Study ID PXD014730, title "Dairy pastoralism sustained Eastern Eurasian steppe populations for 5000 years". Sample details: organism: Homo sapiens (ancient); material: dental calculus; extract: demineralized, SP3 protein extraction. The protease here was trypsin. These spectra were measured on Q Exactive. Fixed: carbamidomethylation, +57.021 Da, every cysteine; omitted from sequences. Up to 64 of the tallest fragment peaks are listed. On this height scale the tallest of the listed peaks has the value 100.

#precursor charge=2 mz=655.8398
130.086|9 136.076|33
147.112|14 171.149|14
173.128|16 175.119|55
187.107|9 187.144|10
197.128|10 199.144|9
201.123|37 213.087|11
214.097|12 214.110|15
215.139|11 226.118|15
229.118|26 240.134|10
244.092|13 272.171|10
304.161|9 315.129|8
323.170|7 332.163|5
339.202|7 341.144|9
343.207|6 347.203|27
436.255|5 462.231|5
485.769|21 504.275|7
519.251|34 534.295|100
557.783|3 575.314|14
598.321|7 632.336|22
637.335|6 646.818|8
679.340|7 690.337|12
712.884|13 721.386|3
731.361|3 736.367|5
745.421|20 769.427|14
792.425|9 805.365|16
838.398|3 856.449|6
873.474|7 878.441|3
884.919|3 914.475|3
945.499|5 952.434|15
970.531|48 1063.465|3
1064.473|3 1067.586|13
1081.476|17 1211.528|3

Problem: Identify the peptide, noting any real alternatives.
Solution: AGDPPQLIGN(deam)ATR - high, 99%

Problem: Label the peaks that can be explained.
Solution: 175.119: y1; 213.087: int(DP); 226.118: int(PQ); 244.092: b3; 323.170: int(PPQ); 339.202: int(PQL); 341.144: b4; 347.203: y3; 436.255: int(PPQL); 462.231: y4; 485.769: y9^2; 519.251: y5; 534.295: y10^2; 632.336: y6; 679.340: b7; 745.421: y7; 792.425: b8; 856.449: y8-NH3; 873.474: y8; 970.531: y9; 1067.586: y10

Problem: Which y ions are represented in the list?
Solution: y1, y3, y4, y5, y6, y7, y8, y9 and y10.

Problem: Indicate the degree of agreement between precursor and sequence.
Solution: m/z calculated: 655.8386. Resulting error: +1.8 ppm.

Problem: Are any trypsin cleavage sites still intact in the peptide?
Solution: No.